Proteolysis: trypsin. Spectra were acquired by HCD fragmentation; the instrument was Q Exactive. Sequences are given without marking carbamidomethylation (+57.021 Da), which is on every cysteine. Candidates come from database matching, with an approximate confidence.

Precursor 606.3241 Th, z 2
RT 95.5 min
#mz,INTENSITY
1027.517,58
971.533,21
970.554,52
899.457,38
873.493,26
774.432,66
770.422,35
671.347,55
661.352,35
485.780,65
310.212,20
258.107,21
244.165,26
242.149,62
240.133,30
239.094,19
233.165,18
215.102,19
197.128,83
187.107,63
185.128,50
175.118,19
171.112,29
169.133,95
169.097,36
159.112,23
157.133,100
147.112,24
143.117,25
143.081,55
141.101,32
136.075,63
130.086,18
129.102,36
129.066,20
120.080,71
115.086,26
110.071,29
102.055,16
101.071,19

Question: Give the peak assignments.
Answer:
y1 +R 175.118
y5 671.347
y6 +V 770.422
y7 +E 899.457
y9 +GA 1027.517
b2 +AL 185.128
b3 +G 242.149
a2 157.133
int(GAE) 258.107
imm. E 102.055
imm. F 120.080
imm. Y 136.075

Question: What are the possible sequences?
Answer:
- ALGAEVYVFSR - 0.99

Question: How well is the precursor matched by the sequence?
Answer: m/z calculated: 606.3246. Resulting error: -0.8 ppm.

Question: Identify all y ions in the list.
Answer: y1, y5, y6, y7 and y9.

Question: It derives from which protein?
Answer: alcohol dehydrogenase (NADP(+)) (DASC09_048890, A0AAV5QS31, Saccharomycopsis crataegensis), residues 208 to 218.